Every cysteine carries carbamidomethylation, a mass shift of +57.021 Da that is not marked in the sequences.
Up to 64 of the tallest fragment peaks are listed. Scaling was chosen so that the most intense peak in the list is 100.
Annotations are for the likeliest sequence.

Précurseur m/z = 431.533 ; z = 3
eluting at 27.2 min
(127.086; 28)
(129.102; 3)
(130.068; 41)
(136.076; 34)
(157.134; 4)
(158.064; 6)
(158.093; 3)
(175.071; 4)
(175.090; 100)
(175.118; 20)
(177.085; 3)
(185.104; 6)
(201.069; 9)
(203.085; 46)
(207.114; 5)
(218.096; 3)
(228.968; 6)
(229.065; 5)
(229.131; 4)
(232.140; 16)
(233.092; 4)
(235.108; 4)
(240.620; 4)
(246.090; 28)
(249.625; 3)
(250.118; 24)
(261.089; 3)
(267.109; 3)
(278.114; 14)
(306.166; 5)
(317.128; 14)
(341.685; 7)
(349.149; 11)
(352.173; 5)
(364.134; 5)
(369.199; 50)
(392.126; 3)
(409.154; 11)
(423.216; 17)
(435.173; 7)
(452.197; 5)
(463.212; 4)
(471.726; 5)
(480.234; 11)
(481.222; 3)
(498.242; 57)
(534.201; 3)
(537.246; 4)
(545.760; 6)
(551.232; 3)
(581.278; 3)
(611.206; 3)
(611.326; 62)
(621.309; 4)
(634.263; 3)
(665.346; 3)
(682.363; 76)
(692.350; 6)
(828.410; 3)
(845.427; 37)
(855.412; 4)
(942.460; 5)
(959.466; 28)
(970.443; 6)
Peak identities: {"a2": 175.09, "y6": 682.36, "y5": 611.33, "y4": 498.24, "y3": 369.20, "b2": 203.09, "y7": 845.43, "immonium Y": 136.08, "y8": 959.47, "internal MN": 246.09, "internal NY-CO": 250.12, "y1": 175.12, "y7++": 423.22, "y2": 232.14, "internal NY": 278.11, "internal AMN": 317.13, "internal NYA": 349.15, "internal MNY": 409.15, "y8++": 480.23, "y6++": 341.69, "y3++": 185.10, "y9++": 545.76, "internal YA-CO": 207.11, "y5++": 306.17, "y3-NH3": 352.17, "y8-NH3++": 471.73, "y9-NH3++": 537.25, "internal YA": 235.11, "y4-H2O++": 240.62, "internal MN-CO": 218.10, "y10++": 581.28, "y4-NH3": 481.22, "y1-NH3": 158.09, "internal EH": 267.11, "b10-NH3++": 551.23, "y7-NH3": 828.41, "y4++": 249.63}
Candidates:
1. MAMNYAIEHGR: 0.99
Molecular formula: C54H85N17O16S2 | Monoisotopic mass: 1291.5802 Da | Intensity explained: 80% | Cleavages seen: 10 of 10

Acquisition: Conditions of this sample: organism: Metallosphaera javensis and Candidatus Micrarchaeota ARM-1; material: whole cells; treatment: co-culture with symbiont ARM-1. The peptides come from proteins digested with trypsin. How were the spectra acquired? On Orbitrap Exploris 480, using HCD.